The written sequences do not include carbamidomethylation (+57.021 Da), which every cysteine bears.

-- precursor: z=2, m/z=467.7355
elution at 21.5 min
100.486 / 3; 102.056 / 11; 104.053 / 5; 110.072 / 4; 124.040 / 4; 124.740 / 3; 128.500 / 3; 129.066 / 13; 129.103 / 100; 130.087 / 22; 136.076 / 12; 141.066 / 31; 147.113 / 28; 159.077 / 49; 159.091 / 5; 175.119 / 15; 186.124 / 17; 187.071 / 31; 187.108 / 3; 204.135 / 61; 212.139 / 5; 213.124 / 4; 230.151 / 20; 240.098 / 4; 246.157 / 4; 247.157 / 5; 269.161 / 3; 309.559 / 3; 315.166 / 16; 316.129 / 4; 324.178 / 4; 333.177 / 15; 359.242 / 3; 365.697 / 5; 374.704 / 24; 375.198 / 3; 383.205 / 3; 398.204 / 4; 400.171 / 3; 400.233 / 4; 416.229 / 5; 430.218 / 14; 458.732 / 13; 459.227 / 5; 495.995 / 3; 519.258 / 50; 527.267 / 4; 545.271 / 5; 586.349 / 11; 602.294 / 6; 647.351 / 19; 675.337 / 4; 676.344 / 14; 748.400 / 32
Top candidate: GETKWEGK
Estimated confidence: confident
Modified residues: none; Share of listed intensity explained: 77%; Protein: UPF0462 protein C4orf33 (C4orf33, Q8N1A6); Organism: Homo sapiens; Neutral mass: 933.456 Da
Ions assigned: 147.113: y1, 204.135: y2, 333.177: y3, 519.258: y4, 647.351: y5, 324.178: y5++, 748.400: y6, 374.704: y6++, 187.071: b2, 602.294: b5, 129.103: y1-H2O, 130.087: y1-NH3, 186.124: y2-H2O, 187.108: y2-NH3, 315.166: y3-H2O, 365.697: y6-H2O++, 430.218: y7-H2O++, 398.204: b4-H2O, 159.077: a2, 458.732: prec-H2O++, 459.227: prec-NH3++, 212.139: internal-TK-H2O, 230.151: internal-TK, 316.129: internal-WE, 416.229: internal-TKW, 545.271: internal-ETKW, 102.056: Imm-E, 159.091: Imm-W

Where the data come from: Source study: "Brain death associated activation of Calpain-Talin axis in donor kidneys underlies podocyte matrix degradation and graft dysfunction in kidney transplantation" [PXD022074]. This one is from Homo sapiens. Sample conditions: run type: fraction series; material: kidney cortex biopsy, pooled; fraction: gel slice 19. Digestion: trypsin. Data were collected on Q Exactive HF.